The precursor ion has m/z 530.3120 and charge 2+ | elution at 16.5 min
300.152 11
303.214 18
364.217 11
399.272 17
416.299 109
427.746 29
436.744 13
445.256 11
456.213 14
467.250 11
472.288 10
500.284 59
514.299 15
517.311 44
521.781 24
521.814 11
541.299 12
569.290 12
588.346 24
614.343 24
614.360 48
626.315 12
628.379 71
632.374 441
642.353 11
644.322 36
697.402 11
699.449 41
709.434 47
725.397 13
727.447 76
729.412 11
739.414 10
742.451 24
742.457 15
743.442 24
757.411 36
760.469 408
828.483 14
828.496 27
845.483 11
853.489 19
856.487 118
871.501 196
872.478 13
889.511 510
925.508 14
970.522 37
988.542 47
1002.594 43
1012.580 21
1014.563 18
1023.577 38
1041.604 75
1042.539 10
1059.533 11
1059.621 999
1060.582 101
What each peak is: 303.21 y2 +KR; 416.30 y3 +I; 632.37 y5 +TD; 760.47 y6 +K; 889.51 y7 +E; 445.26 y7^2+; 1002.59 y8 +I; 300.15 b3 +GIE; 644.32 b6 +KTD; 757.41 b7 +I; 399.27 y3-17; 514.30 y4-17; 614.36 y5-18; 742.46 y6-18; 743.44 y6-17; 871.50 y7-18; 872.48 y7-17; 436.74 y7-17^2+; 626.32 b6-18; 729.41 a7; 1059.62 p
Sequence: GIEKTDIKR, probability 99%
Molecular formula: C45H82N14O15
Theoretical neutral mass: 1058.6084 Da
Precursor mass error: +1.0 ppm
Intensity explained: 72%
Cleavages seen: 6 of 8
Species: Chryseobacterium nematophagum
Precursor neutral mass: 1058.609 Da

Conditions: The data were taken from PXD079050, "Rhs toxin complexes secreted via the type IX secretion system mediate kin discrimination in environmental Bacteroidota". The origin of the sample is Chryseobacterium nematophagum. Sample details: material: culture supernatant (secreted proteins); time: overnight culture; extract: TCA precipitation. Protein digestion was performed with trypsin. Acquisition was done on timsTOF HT.